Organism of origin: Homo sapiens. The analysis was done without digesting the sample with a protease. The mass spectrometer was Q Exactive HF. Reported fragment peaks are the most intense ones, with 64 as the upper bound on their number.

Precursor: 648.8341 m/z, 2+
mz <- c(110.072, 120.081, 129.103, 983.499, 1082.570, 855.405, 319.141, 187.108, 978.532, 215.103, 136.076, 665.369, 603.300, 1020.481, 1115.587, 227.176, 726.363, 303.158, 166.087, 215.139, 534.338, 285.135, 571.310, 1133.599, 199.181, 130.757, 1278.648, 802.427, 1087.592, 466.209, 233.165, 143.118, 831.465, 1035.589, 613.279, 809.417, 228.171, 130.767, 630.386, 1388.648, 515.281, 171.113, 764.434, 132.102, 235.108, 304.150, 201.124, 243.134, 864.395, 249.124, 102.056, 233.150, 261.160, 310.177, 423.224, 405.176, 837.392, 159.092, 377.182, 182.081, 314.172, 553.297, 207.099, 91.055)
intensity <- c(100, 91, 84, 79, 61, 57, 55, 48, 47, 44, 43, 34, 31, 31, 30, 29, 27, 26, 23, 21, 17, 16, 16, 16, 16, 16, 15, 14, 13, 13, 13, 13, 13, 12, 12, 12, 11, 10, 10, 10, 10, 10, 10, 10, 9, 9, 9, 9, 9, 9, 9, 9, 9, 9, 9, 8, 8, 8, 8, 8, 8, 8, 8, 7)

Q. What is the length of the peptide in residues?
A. Peptide length = 10 residues.

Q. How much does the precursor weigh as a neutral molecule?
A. (m/z − 1.00728) × 2 = 1295.654 Da.

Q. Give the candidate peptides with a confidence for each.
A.
- DVVKEIFFHY (prob. 0.99)

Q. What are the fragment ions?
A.
imm. E 102.06
imm. H 110.07
imm. F 120.08
imm. Y 136.08
y1+ 182.08
a2+ 187.11
b2+ 215.10
int. EI-CO 215.14
int. VK 228.17
int. IF-CO 233.17
int. EI 243.13
int. IF 261.16
int. FH 285.14
b3+ 314.17
y2+ 319.14
y3+ 466.21
b5-H2O+ 553.30
b5+ 571.31
y4+ 613.28
y5+ 726.36
b7+ 831.47
y6-H2O+ 837.39
y6+ 855.41
b8+ 978.53
y7+ 983.50
y8+ 1082.57
a9+ 1087.59
b9+ 1115.59

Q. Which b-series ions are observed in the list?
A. b2, b3, b5, b7, b8 and b9.

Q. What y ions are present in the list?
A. y1, y2, y3, y4, y5, y6, y7 and y8.